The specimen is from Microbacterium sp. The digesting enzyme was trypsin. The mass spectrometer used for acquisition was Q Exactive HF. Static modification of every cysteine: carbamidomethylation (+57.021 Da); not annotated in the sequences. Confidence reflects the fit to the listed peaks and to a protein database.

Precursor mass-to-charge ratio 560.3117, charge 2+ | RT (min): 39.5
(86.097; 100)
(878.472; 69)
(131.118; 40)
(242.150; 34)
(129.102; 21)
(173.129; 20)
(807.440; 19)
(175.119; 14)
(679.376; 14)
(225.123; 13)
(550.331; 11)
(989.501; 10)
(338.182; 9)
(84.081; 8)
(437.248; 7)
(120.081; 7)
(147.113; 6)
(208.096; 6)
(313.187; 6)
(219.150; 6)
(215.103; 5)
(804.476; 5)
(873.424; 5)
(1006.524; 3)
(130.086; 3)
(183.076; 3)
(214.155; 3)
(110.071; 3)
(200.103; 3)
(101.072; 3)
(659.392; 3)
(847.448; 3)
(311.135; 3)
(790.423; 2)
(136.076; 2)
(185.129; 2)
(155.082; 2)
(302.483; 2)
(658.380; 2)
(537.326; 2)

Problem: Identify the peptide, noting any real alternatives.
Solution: LQAQELVYR (confidence 0.99)

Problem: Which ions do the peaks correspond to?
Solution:
  86.097 immonium L/I
  101.072 immonium Q
  136.076 immonium Y
  175.119 y1
  200.103 int. QA
  214.155 a2
  225.123 b2-NH3
  242.150 b2
  313.187 b3
  338.182 y2
  437.248 y3
  550.331 y4
  679.376 y5
  807.440 y6
  878.472 y7
  989.501 y8-NH3
  1006.524 y8

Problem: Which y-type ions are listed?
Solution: y1, y2, y3, y4, y5, y6, y7 and y8.

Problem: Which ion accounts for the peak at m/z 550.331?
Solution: Peak at m/z 550.331, assigned y4: the last 4 residues (LVYR), charge 1+.

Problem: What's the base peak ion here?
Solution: The ion observed at m/z 86.097 is immonium L/I. It represents the immonium ion of leucine or isoleucine.

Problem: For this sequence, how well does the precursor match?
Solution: The mass error is +0.4 ppm, as the calculated m/z is 560.3115.